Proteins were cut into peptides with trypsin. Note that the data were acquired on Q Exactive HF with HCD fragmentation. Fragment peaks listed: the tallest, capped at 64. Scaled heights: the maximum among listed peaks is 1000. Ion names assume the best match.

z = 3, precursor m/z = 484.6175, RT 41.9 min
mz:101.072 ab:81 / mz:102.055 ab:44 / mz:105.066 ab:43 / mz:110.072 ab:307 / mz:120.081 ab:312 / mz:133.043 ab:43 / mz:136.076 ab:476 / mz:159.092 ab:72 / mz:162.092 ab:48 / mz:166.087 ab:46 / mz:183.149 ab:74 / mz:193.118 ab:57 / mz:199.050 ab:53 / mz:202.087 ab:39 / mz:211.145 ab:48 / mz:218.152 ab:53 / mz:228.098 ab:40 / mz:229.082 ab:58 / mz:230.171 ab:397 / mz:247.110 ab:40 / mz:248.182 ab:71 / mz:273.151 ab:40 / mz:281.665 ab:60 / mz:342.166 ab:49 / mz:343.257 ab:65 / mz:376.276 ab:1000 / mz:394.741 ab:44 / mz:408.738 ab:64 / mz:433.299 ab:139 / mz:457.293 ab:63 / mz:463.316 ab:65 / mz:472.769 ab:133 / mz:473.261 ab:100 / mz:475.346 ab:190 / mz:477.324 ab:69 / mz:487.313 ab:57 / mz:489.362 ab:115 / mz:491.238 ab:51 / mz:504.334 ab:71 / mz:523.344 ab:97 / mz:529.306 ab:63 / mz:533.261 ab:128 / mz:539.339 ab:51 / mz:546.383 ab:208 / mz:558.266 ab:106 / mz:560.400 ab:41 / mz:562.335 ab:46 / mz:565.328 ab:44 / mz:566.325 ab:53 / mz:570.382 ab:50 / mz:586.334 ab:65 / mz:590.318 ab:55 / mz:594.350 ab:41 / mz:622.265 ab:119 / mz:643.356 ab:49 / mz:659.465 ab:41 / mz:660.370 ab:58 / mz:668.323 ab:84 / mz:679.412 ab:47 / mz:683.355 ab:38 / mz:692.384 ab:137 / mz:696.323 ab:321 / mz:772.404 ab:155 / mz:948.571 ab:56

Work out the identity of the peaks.
136.076 [imm. Y]; 230.171 [intact tag]; 376.276 [y1]; 475.346 [y2]; 533.261 [b3]; 546.383 [y3]; 659.465 [y4]; 696.323 [b4]

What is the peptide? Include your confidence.
(tmt)-DMGYPLAVK(tmt) - very strong